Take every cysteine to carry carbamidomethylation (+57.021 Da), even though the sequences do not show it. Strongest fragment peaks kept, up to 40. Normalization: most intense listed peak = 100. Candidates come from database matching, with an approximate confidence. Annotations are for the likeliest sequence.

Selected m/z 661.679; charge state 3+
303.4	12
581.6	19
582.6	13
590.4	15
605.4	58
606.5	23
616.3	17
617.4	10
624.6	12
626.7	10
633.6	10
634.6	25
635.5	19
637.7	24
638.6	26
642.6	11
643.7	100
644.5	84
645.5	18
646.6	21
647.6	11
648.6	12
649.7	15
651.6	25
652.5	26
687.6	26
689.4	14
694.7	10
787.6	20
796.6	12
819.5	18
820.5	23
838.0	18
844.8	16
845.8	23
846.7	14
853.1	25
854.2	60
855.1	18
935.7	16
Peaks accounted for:
| m/z | ion |
|---|---|
| 303.4 | y5++ |
| 581.6 | y10++ |
| 605.4 | y5+ |
| 606.5 | y5+ M+1 |
| 633.6 | b10++ |
| 637.7 | y11++ |
| 687.6 | y12++ |
| 796.6 | y13++ |
| 819.5 | y7+ |
| 854.2 | y14++ |
| 935.7 | y15++ |
Best hit: LYDW[Dioxidation]VLDNITIPVHPR
Certainty: 90%
Modifications: dioxidation on W4
Elemental formula: C92H139N23O26
Theoretical neutral mass: 1982.0262 Da
Bond coverage: 9 of 15
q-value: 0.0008

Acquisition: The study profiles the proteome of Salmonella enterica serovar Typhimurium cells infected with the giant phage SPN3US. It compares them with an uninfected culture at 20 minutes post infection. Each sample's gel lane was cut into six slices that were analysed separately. Protein digestion was performed with trypsin. Analysis was carried out on LTQ Orbitrap Velos. Expect fragment mass errors of up to 0.5 m/z.